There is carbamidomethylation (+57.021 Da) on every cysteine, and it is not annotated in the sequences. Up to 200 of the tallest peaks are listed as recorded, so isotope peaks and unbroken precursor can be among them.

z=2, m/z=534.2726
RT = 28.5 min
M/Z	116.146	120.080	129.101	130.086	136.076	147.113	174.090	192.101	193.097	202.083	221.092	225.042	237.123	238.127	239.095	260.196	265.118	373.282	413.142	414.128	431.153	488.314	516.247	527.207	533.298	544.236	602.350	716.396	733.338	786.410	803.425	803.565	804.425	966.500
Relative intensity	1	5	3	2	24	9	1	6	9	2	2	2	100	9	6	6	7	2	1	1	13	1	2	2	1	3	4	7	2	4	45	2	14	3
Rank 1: TYSNNDILK - 0.99
Precursor error: +1.1 ppm; Residues the ladder does not order: T1-Y2, N5-D6
Fragment matches: y1-H2O = 129.101, y1-NH3 = 130.086, imm Y = 136.076, y1 = 147.113, int(SN) = 202.083, a2 = 237.123, a2 isotope = 238.127, y2 = 260.196, b2 = 265.118, y3 = 373.282, int(SNND) = 431.153, y5 = 602.350, y6 = 716.396, y7 = 803.425, y7 isotope = 804.425

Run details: The proteins packaged in purified particles of medusavirus, a large DNA virus from hot spring water that infects Acanthamoeba, were identified. A single shotgun proteomics run of the purified virions was acquired. Sample details: organism: Medusavirus; material: purified virus particles; extract: whole virion proteins, tryptic digest; genome: AP018495. The digesting enzyme was trypsin. What were the spectra measured on? Q Exactive Plus.